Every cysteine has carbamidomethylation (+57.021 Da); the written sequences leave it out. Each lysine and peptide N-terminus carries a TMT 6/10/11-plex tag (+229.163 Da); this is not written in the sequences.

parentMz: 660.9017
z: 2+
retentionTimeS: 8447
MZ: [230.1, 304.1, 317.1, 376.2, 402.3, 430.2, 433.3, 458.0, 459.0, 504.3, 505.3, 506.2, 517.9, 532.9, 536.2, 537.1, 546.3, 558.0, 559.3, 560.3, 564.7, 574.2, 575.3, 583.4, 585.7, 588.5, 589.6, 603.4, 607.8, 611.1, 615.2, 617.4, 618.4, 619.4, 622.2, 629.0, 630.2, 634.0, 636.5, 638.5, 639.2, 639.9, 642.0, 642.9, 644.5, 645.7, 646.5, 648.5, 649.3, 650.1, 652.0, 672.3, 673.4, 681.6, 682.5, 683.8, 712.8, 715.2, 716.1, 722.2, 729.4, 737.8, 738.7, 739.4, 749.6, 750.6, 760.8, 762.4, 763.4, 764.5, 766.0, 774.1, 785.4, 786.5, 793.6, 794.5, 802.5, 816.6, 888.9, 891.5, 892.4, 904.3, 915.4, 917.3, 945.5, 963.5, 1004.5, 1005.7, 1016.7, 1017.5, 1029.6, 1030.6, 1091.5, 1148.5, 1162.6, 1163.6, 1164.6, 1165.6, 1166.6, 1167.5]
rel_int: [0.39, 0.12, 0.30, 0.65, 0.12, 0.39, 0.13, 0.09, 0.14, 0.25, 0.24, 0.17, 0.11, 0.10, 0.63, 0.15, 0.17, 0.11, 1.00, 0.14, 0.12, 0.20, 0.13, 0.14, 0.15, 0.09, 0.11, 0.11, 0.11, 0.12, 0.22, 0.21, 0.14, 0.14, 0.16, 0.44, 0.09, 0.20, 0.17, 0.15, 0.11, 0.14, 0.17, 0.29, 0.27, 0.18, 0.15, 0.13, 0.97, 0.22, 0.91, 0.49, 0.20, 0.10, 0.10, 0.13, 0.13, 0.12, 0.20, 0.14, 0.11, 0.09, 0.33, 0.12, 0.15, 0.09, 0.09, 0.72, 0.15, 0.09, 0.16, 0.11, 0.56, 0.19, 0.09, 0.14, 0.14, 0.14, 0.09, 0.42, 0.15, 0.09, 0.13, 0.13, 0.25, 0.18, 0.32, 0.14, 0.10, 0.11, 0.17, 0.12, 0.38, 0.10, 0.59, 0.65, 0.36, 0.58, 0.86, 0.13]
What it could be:
1. SLEILCK | highly likely, 85%
Molecular formula: C53[13C]8H107N11[15N]2O16S
Precursor mass error: -0.0 ppm
Backbone bonds with an ion: 6 of 6
Order taken from the database: none
Peak identities:
* 559.3 = b3
* 649.3 = y3
* 652.0 = prec-H2O(2+)
* 762.4 = y4
* 376.2 = y1
* 536.2 = y2
* 785.4 = b5
* 672.3 = b4
* 891.5 = y5
* 430.2 = b2
* 1004.5 = y6
* 317.1 = b1
* 945.5 = b6
* 650.1 = y3 M+1
* 673.4 = b4 M+1
* 786.5 = b5 M+1
* 892.4 = y5 M+1
* 537.1 = y2 M+1
* 763.4 = y4 M+1
* 560.3 = b3 M+1
* 1005.7 = y6 M+1
* 402.3 = a2

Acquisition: The material is from Mus musculus. Enzymatic digestion was performed using trypsin. The peptide ions were fragmented by CID; the mass spectrometer was Orbitrap Fusion Lumos. Expect fragment mass errors of up to 0.5 m/z.